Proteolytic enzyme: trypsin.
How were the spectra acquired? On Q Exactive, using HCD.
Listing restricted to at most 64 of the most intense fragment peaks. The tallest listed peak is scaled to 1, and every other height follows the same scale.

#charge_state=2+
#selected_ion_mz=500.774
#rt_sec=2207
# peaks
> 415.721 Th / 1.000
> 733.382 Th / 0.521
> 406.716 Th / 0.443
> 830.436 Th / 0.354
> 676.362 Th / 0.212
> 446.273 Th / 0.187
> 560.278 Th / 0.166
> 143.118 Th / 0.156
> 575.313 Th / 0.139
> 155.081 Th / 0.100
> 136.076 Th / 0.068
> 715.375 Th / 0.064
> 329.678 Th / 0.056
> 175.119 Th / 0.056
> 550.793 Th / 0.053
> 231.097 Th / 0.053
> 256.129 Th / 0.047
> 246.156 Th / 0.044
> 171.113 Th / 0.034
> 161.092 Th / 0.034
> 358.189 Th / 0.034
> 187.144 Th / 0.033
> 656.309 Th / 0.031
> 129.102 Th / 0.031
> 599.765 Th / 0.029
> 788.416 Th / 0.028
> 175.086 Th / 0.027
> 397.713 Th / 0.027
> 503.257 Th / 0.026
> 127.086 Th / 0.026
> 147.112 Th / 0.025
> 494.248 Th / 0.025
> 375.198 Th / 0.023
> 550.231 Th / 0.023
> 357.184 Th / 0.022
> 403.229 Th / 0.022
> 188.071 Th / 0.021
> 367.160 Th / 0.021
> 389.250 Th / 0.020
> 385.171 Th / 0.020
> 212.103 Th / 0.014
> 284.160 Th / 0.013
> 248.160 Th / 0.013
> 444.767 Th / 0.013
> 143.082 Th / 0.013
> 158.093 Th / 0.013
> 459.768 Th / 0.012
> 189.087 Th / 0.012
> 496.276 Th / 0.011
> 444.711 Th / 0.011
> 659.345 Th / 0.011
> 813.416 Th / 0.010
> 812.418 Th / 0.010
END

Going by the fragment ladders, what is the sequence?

A neutral mass of 999.533 Da follows from the precursor at m/z 500.774 with charge 2+.

In the y series, reading runs from the C-terminus and begins at water plus a proton (19.018):
y1 175.119: +156.101 = R
y3 389.250: +214.131 = possibly L/I + T
y4 446.273: +57.023 = G
y5 575.313: +129.040 = E
y6 676.362: +101.049 = T
y7 733.382: +57.020 = G
y8 830.436: +97.054 = P
What remains between the final y ion and the whole peptide (MH+)? 170.10 = possibly A + V, or G + L/I

Putting the steps together: [gap 170.10]PGTEG[gap 214.131]R. This is not a full sequence.

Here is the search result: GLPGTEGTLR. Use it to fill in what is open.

The gap of 170.10 is GL, calculated 170.106.
The gap of 214.131 is TL, calculated 214.132.
The peptide's calculated mass is 999.535 Da.

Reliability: almost certain
Explained peaks:
127.086 PG-CO internal
143.118 a_2
155.081 PG internal
158.093 y_1-NH3
171.113 b_2
175.119 y_1
231.097 TE internal
256.129 PGT internal
329.678 y_6-H2O^2
358.189 y_7-H2O^2
385.171 PGTE internal
389.250 y_3
406.716 y_8-H2O^2
415.721 y_8^2
446.273 y_4
575.313 y_5
676.362 y_6
715.375 y_7-H2O
733.382 y_7
812.418 y_8-H2O
813.416 y_8-NH3
830.436 y_8